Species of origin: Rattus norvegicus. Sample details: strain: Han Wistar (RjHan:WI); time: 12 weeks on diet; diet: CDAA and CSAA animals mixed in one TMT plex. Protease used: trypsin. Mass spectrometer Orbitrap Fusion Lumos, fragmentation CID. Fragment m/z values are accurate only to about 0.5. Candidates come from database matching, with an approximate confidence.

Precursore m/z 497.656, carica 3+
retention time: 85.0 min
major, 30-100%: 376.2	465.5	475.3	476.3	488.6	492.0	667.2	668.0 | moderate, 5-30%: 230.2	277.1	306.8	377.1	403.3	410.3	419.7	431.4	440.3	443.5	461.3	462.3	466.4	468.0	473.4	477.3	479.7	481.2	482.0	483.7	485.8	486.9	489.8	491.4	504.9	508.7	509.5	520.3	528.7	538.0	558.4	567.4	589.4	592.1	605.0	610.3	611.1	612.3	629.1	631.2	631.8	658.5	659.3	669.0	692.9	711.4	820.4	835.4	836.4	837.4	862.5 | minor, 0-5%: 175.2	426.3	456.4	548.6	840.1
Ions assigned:
* 376.2 = y(1)
* 377.1 = y(1) 13C
* 440.3 = b(6)²⁺
* 461.3 = y(6)²⁺
* 473.4 = b(2)
* 475.3 = y(2)
* 492.0 = parent-H2O³⁺
* 508.7 = b(7)²⁺
* 558.4 = b(8)²⁺
* 612.3 = y(3)
* 667.2 = b(4)
* 711.4 = y(4)
Call: [+229.1629]-SRPPLVHVK[+229.1629]
Confidence in the match: 99%
Modifications: a TMT 6/10/11-plex tag on the N-terminus and a TMT 6/10/11-plex tag on K9 | Protein match: Sulfotransferase 1A1 (Sult1a1, P17988) | Protein's organism: Rattus norvegicus | Measured neutral mass: 1489.946 Da